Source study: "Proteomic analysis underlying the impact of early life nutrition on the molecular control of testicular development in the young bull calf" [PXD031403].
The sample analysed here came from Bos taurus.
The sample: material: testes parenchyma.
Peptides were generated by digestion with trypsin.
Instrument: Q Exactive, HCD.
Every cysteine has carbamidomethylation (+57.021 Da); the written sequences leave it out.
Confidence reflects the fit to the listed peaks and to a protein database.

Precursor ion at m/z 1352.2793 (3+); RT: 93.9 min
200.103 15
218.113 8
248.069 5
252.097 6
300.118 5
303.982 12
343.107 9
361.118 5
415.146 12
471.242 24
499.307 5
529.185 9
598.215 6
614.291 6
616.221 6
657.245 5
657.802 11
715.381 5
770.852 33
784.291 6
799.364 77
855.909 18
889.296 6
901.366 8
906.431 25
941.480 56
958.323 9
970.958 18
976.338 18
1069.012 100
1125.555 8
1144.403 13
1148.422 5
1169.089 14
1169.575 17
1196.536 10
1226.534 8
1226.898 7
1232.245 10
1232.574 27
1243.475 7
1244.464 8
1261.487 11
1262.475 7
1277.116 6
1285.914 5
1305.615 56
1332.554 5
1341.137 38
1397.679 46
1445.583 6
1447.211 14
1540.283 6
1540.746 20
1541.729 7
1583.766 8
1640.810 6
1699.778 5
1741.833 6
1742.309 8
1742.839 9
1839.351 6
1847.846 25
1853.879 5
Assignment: [Acetyl]-ASCPDSDNSWVLAGSESLPVETLGPESGNDPESERAPR
Probability: 99%
Chemical formula: C168H260N48O67S
Calculated mass: 4053.8134 Da
Share of listed intensity explained: 81%
Cleavages seen: 23 of 37
Protein match: Pre-B-cell leukemia transcription factor-interacting protein 1 (PBXIP1, A6QLY7)
Location: 2-39
Species: Bos taurus
Precursor neutral mass: 4053.816 Da
Residues whose order the peaks leave open: A1-C3, P4-D5, S6-D7, S15-E16, P19-V20, P25-E26, G28-D30, P31-E32, S33-E34, R35-R38
Matched peaks:
* 248.069 = int. SC
* 300.118 = int. PDS
* 343.107 = b3-H2O
* 361.118 = b3
* 415.146 = int. PDSD
* 471.242 = y8++
* 499.307 = y4
* 529.185 = int. PDSDN
* 614.291 = y11++
* 616.221 = int. PDSDNS
* 657.802 = y12++
* 715.381 = y6
* 770.852 = y14++
* 799.364 = y15++
* 855.909 = y16++
* 889.296 = b8
* 906.431 = y17++
* 941.480 = y8
* 958.323 = b9-H2O
* 970.958 = y18++
* 976.338 = b9
* 1069.012 = y20++
* 1125.555 = y21++
* 1144.403 = b10-H2O
* 1169.089 = y22++
* 1232.245 = y35+++
* 1232.574 = y35+++ 13C
* 1243.475 = b11-H2O
* 1244.464 = b11-NH3
* 1261.487 = b11
* 1277.116 = y24++
* 1305.615 = y25++
* 1341.137 = y26++
* 1397.679 = y27++
* 1445.583 = b13
* 1447.211 = y28++
* 1583.766 = y30++
* 1640.810 = y31++
* 1741.833 = y33++
* 1839.351 = y35-NH3++
* 1847.846 = y35++